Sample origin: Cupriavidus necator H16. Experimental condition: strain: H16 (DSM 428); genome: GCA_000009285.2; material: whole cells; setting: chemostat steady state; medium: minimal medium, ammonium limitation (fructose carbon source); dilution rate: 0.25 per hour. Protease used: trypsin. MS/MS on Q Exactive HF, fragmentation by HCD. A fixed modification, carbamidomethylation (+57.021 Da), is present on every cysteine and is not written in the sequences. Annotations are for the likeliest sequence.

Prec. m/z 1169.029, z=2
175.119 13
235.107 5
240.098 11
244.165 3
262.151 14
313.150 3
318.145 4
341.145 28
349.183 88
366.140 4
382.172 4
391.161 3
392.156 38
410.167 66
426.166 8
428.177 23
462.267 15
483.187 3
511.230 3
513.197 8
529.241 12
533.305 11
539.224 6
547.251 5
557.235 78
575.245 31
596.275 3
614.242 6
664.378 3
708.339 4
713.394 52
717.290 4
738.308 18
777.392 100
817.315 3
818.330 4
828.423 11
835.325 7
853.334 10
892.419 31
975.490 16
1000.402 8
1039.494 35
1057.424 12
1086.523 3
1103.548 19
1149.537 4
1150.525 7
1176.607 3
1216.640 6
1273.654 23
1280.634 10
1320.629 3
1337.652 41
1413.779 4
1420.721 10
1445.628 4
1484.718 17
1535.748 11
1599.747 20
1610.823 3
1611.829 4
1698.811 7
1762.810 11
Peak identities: y1 +R at 175.12 | y2 +S at 262.15 | y3 +S at 349.18 | y4 +I at 462.27 | y5 +A at 533.31 | y7 +PM[+15.9949] at 777.39 | y8 +D at 892.42 | y9 +F at 1039.49 | y11 +LQ at 1280.63 | y12 +G at 1337.65 | y13 +F at 1484.72 | y14 +D at 1599.75 | y15 +Y at 1762.81 | b2 +[-17.0265]-QQ at 240.10 | b3 +T at 341.15 | b4 +S at 428.18 | b5 +F at 575.25 | b6 +Y at 738.31 | b7 +D at 853.33 | b8 +F at 1000.40 | b9 +G at 1057.42 | b12 +LQF at 1445.63 | y7-CH4SO at 713.39 | y8-CH4SO at 828.42 | y9-CH4SO at 975.49 | y10-CH4SO at 1103.55 | y10-H2O at 1149.54 | y10-NH3 at 1150.53 | y12-CH4SO at 1273.65 | y12-NH3 at 1320.63 | y13-CH4SO at 1420.72 | y14-CH4SO at 1535.75 | y15-CH4SO at 1698.81 | b4-H2O at 410.17 | b5-H2O at 557.24 | b7-H2O at 835.33 | a3 at 313.15 | a5 at 547.25 | int(SF) at 235.11 | int(QFD) at 391.16 | int(FYD) at 426.17 | int(YDFG) at 483.19 | int(SFYD) at 513.20
Call: [-17.0265]-QQTSFYDFGLQFDPM[+15.9949]AISSR
Estimated confidence: 99%
Elemental formula: C105H149N25O34S
Theoretical neutral mass: 2336.0419 Da
Share of listed intensity explained: 88%
Bond coverage: 16 of 19
Taxon: Cupriavidus necator
Neutral mass: 2336.043 Da